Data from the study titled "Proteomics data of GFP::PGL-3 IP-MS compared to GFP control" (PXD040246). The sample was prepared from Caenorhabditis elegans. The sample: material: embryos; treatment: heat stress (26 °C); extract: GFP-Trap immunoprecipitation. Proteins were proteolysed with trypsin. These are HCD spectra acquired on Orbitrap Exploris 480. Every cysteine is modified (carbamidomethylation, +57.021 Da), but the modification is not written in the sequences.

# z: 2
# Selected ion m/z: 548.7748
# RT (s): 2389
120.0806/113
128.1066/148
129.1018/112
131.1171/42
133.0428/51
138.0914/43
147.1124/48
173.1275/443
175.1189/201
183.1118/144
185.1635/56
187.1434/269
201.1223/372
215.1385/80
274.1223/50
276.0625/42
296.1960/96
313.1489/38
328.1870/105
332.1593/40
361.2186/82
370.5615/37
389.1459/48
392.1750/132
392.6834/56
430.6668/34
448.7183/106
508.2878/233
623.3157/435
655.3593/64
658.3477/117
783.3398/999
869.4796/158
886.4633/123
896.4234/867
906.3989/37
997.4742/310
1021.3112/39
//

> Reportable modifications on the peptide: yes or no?
None to report.

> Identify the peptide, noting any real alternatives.
VTLCDFSVR (very high)

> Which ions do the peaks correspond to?
| m/z | ion |
|---|---|
| 120.08 | imm. F |
| 133.04 | imm. C(cam) |
| 173.13 | a2+ |
| 175.12 | y1+ |
| 183.11 | b2-H2O+ |
| 187.14 | internal TL-CO |
| 201.12 | b2+ |
| 215.14 | internal TL |
| 274.12 | internal LC |
| 276.06 | internal CD |
| 296.20 | b3-H2O+ |
| 361.22 | y3+ |
| 389.15 | internal LCD |
| 392.18 | y6++ |
| 448.72 | y7++ |
| 508.29 | y4+ |
| 623.32 | y5+ |
| 783.34 | y6+ |
| 896.42 | y7+ |
| 997.47 | y8+ |

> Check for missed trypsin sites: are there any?
Missed sites: 0.

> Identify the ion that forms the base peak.
Assignment for m/z 783.3398: y6+, i.e. the last 6 residues (CDFSVR), charge 1+.

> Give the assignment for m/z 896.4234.
The signal at m/z 896.4234 is annotated y7+: the last 7 residues (LCDFSVR), charge 1+.

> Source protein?
Innexin-3 (inx-3, Q19746), residues 247 to 255.